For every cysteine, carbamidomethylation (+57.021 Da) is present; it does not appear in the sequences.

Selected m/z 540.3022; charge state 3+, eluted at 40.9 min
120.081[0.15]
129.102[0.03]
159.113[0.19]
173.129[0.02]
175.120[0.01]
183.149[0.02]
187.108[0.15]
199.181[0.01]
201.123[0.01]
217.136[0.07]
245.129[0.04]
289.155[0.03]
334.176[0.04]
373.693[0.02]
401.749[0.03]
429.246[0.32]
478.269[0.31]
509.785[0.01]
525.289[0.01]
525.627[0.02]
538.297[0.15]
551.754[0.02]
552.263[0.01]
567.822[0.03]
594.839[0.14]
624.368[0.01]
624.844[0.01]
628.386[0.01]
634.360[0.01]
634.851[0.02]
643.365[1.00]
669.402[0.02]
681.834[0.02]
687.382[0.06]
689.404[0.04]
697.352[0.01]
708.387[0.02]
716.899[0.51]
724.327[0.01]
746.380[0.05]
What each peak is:
* 175.12 = y1
* 401.75 = y7++
* 509.79 = y9++
* 538.30 = y10++
* 594.84 = y11++
* 643.37 = y12++
* 429.25 = y12+++
* 716.90 = y13++
* 478.27 = y13+++
* 187.11 = b2
* 334.18 = b3
* 634.36 = y12-H2O++
* 634.85 = y12-NH3++
* 708.39 = y13-NH3++
* 159.11 = a2
* 173.13 = internal-SL-CO
* 201.12 = internal-SL
* 245.13 = internal-FP
* 120.08 = F immonium
Peptide candidates: {"SVFPLGSEARSLSLR": "99%"}
PTMs: none
Mass error: +0.6 ppm
Intensity explained: 86%
Backbone bonds with an ion: 7 of 14
Observed mass: 1617.885 Da
Order not fixed by the main ion series: S1-V2, S7-E8, A9-L14

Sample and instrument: Recorded for this sample: run type: standard. Method used for fragmentation: HCD. These are synthetic peptides, not a digest.